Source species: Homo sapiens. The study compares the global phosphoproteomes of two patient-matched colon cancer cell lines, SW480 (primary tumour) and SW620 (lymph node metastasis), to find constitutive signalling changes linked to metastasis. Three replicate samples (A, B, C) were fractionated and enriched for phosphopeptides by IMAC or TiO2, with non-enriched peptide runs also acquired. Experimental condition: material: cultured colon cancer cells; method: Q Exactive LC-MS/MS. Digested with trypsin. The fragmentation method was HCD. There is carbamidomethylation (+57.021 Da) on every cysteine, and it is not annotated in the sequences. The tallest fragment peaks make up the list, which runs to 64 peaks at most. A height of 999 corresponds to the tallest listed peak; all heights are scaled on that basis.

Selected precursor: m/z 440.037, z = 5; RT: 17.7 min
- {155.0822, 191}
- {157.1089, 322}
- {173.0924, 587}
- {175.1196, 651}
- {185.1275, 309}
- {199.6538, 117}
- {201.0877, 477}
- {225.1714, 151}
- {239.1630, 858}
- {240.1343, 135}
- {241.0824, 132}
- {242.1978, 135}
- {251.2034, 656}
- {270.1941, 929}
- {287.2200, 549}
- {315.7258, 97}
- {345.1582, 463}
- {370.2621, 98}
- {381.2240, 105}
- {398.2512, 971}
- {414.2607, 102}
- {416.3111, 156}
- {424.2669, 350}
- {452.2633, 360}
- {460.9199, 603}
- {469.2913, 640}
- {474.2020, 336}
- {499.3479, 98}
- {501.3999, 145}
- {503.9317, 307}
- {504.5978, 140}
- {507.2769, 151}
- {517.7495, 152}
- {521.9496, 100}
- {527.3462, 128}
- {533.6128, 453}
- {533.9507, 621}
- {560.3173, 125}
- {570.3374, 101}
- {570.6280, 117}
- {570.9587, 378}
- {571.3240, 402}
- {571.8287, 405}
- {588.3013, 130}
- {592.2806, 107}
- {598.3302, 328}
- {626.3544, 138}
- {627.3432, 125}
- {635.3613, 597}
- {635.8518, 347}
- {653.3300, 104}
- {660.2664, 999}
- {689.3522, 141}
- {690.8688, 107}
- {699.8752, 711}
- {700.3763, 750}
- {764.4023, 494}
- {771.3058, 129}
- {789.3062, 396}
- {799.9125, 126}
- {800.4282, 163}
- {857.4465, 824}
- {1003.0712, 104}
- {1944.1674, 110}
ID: RLQAEAEEQKRPAEEQKR
Posterior probability: 99%
Alternative assignments: none
Mods: none
Explained intensity: 50%
Protein match: LIM domain only protein 7 (LMO7, Q8WWI1)
Precursor neutral mass: 2195.149 Da
Residues whose order the peaks leave open: R1-L2, P12-A13, E15-K17
Annotated peaks: y1-H2O = 157.11, y1 = 175.12, a2 = 242.20, b2 = 270.19, a3 = 370.26, y9+++ = 381.22, b3 = 398.25, b4-NH3 = 452.26, b4 = 469.29, y8++ = 507.28, y13+++ = 533.61, y13+++ isotope = 533.95, y4 = 560.32, a5 = 570.34, y9++ = 571.32, y9++ isotope = 571.83, b5 = 598.33, y10-H2O++ = 626.35, y10++ = 635.36, y5 = 689.35, y11-H2O++ = 690.87, y11++ = 699.88, y11++ isotope = 700.38, y12++ = 764.40, y13++ = 799.91, y7 = 857.45